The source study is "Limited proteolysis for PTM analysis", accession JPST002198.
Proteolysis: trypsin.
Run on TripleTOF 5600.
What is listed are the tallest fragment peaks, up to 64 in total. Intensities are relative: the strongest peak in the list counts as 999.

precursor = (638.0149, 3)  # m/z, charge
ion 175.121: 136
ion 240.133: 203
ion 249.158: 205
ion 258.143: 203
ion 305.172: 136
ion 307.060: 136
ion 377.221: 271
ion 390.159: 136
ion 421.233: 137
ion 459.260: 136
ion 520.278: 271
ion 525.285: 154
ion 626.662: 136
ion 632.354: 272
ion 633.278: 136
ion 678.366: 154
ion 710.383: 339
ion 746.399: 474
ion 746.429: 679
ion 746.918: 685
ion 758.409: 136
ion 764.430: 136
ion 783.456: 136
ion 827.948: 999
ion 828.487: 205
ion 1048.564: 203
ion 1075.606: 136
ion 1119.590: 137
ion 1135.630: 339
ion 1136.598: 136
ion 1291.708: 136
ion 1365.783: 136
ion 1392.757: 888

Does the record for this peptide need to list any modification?
No, none to report.

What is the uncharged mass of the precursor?
The calculation (m/z − 1.00728) × 3 returns 1911.023 Da.

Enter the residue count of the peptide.
Residue count: 17.

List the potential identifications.
GSLYVTRPSLQGYITTR
Confidence in the match: 99%

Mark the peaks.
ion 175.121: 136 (y1)
ion 240.133: 203 (b3-H2O)
ion 249.158: 205 (?)
ion 258.143: 203 (b3)
ion 305.172: 136 (?)
ion 307.060: 136 (?)
ion 377.221: 271 (y3)
ion 390.159: 136 (?)
ion 421.233: 137 (?)
ion 459.260: 136 (?)
ion 520.278: 271 (b5)
ion 525.285: 154 (?)
ion 626.662: 136 (?)
ion 632.354: 272 (?)
ion 633.278: 136 (?)
ion 678.366: 154 (?)
ion 710.383: 339 (y6)
ion 746.399: 474 (?)
ion 746.429: 679 (y13++)
ion 746.918: 685 (?)
ion 758.409: 136 (?)
ion 764.430: 136 (?)
ion 783.456: 136 (?)
ion 827.948: 999 (y14++)
ion 828.487: 205 (?)
ion 1048.564: 203 (?)
ion 1075.606: 136 (?)
ion 1119.590: 137 (?)
ion 1135.630: 339 (y10)
ion 1136.598: 136 (?)
ion 1291.708: 136 (y11)
ion 1365.783: 136 (?)
ion 1392.757: 888 (y12)

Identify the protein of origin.
Quinone oxidoreductase 1 (qorA, P28304, Escherichia coli), residues 257 to 273.

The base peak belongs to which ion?
The peak at m/z 827.948 comes from y14++, that is, the last 14 residues (YVTRPSLQGYITTR), charge 2+.

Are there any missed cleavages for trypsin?
Zero missed sites.